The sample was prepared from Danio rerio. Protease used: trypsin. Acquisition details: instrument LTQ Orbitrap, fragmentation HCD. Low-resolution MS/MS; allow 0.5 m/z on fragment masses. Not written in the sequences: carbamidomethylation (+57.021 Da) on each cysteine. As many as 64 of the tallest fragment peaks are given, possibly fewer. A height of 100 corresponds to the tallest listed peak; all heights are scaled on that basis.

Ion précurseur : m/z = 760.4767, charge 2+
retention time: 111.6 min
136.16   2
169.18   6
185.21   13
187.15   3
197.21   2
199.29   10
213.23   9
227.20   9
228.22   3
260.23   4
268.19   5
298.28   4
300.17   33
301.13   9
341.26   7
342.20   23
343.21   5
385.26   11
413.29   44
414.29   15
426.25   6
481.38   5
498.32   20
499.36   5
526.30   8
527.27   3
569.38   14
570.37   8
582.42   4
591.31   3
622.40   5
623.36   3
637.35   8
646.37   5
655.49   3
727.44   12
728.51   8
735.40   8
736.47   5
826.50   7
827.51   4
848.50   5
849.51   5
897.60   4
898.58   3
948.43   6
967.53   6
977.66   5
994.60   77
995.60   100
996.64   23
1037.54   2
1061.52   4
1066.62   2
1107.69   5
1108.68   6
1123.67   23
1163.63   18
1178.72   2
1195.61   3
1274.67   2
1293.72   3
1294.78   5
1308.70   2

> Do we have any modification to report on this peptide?
Nope.

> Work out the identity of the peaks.
y_2 +IK 260.23 | y_5 +PVI 569.38 | y_7 +GT 727.44 | y_8 +V 826.50 | y_9 +A 897.60 | y_10 +P 994.60 | y_11 +L 1107.69 | y_12 +A 1178.72 | y_13 +D 1293.72 | b_2 +LL 227.20 | b_3 +D 342.20 | b_4 +A 413.29 | b_5 +L 526.30 | b_6 +P 623.36 | y_10-NH3 977.66 | a_2 199.29 | a_4 385.26 | a_5 498.32 | b_4 isotope 414.29 | b_5 isotope 527.27 | y_8 isotope 827.51

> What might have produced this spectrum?
- LLDALPAVGTPVIIK	almost certain, 99%

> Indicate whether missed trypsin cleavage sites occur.
Missed sites: 0.

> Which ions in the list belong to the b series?
b2, b3, b4, b5 and b6.

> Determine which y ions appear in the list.
y2, y5, y7, y8, y9, y10, y11, y12 and y13.

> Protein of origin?
Vitellogenin 6 precursor (vtg6, A0A8M1NG90), residues 376 to 390; number of other genes with the same peptide: 5.